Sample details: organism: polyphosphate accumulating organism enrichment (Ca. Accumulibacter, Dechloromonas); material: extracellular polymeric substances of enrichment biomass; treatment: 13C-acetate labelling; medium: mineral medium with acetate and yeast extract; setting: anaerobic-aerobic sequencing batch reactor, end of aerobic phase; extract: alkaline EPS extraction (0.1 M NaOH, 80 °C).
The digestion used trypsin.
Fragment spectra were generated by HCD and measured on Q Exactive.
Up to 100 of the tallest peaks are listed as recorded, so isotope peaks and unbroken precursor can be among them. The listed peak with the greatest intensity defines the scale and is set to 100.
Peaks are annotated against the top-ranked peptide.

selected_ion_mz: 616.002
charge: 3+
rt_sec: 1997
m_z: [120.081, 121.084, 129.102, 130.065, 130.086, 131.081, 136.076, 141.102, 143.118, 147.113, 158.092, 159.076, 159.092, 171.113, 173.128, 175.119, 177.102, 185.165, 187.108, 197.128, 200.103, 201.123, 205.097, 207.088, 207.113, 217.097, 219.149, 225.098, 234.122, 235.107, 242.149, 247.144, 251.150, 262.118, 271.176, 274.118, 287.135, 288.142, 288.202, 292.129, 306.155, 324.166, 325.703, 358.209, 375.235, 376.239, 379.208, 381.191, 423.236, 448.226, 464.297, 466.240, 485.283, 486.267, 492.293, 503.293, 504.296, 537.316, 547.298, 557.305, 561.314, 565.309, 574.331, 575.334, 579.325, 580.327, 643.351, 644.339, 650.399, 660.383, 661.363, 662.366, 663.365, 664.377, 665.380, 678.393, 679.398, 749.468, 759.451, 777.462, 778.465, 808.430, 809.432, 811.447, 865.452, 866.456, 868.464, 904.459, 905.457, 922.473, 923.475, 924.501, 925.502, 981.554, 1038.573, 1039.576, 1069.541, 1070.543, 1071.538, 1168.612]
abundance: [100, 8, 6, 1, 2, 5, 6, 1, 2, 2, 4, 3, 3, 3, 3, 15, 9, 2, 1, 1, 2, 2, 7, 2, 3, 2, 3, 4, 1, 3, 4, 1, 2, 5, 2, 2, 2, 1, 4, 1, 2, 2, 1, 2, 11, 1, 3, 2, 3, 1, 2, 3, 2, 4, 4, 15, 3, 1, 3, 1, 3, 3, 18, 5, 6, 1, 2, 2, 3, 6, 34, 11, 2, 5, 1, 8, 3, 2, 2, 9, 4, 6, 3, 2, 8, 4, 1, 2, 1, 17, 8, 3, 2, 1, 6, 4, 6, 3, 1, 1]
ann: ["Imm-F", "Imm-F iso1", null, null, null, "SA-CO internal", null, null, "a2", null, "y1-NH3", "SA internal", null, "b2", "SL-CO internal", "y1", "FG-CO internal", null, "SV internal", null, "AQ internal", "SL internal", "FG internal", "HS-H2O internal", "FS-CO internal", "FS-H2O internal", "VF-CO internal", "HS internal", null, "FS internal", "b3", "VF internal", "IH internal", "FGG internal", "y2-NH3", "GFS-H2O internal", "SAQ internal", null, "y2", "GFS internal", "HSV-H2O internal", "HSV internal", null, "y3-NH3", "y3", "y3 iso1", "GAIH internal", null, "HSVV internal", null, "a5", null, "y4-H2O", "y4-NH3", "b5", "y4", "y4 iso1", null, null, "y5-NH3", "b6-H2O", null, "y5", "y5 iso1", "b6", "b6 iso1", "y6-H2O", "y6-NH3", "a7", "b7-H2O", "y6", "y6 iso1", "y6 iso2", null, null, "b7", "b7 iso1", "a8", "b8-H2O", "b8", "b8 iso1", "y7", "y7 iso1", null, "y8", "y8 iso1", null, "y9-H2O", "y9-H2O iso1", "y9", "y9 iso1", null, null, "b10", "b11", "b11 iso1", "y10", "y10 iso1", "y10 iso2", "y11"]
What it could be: {"IGAIHSVVFGGFSAQSLR": "99%"}
Mods: none
Bond coverage: 15 of 17
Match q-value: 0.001